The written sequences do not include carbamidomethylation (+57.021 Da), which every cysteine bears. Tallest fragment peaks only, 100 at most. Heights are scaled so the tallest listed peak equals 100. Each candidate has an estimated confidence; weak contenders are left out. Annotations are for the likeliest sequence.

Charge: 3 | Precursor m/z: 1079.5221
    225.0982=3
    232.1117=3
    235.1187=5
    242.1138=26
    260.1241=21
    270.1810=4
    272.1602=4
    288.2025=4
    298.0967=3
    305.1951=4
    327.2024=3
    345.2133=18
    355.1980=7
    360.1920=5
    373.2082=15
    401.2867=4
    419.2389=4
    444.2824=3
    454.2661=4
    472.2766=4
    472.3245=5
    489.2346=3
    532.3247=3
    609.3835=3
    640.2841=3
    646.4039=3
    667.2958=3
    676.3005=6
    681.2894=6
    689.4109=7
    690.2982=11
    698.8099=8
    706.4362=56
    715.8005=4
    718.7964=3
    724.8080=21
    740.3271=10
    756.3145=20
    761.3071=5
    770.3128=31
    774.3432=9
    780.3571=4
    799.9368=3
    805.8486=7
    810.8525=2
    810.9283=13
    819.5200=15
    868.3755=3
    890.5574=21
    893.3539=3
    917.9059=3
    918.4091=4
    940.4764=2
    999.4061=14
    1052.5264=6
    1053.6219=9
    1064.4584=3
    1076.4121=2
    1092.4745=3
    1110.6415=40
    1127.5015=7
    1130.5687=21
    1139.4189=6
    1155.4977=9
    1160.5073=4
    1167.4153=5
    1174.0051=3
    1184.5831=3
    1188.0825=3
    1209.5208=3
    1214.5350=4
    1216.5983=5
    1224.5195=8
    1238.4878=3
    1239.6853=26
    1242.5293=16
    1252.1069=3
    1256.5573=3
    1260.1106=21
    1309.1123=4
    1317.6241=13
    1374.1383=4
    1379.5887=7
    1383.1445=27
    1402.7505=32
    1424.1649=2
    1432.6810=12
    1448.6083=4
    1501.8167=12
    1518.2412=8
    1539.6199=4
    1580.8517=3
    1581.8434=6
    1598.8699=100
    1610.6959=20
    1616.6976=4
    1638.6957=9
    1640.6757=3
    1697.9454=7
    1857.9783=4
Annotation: 288.2025 (y(2) +LR); 401.2867 (y(3) +I); 472.3245 (y(4) +A); 609.3835 (y(5) +H); 305.1951 (y(5)++); 706.4362 (y(6) +P); 819.5200 (y(7) +L); 890.5574 (y(8) +A); 1053.6219 (y(9) +Y); 1110.6415 (y(10) +G); 1239.6853 (y(11) +E); 1402.7505 (y(12) +Y); 1501.8167 (y(13) +V); 1598.8699 (y(14) +P); 799.9368 (y(14)++); 1697.9454 (y(15) +V); 1432.6810 (y(26)++); 260.1241 (b(3) +TTG); 373.2082 (b(4) +L); 472.2766 (b(5) +V); 1539.6199 (b(15)); 770.3128 (b(15)++); 1638.6957 (b(16) +V); 868.3755 (b(17)++ +P); 917.9059 (b(18)++ +V); 1092.4745 (b(21)++ +YEG); 1174.0051 (b(22)++ +Y); 1209.5208 (b(23)++ +A); 689.4109 (y(6)-NH3); 1580.8517 (y(14)-H2O); 1581.8434 (y(14)-NH3); 1424.1649 (y(26)-NH3++); 242.1138 (b(3)-H2O); 355.1980 (b(4)-H2O); 454.2661 (b(5)-H2O); 761.3071 (b(15)-H2O++); 345.2133 (a(4)); 444.2824 (a(5)); 1610.6959 (a(16)); 225.0982 (int SH); 235.1187 (int PH); 270.1810 (int GLV); 272.1602 (int TGL); 360.1920 (int PVY); 419.2389 (int ALPH); 489.2346 (int PVYE); 532.3247 (int PHAIL); 918.4091 (b(18)++ 13C)
Proposed sequence: TTGLVCDSGDGVSHMVPVYEGYALPHAILR, carrying a sodium ion in place of a proton (+21.982 Da) at an undetermined site - 90%
Neutral mass: 3235.544 Da

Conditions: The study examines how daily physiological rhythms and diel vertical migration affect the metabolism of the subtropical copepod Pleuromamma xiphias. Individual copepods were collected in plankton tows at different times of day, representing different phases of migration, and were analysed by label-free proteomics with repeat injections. Experimental condition: organism: Pleuromamma xiphias; material: whole body (single copepod); setting: open ocean, subtropical Atlantic, plankton tow. Proteins were cut into peptides with trypsin. Which instrument and fragmentation? Q Exactive and HCD.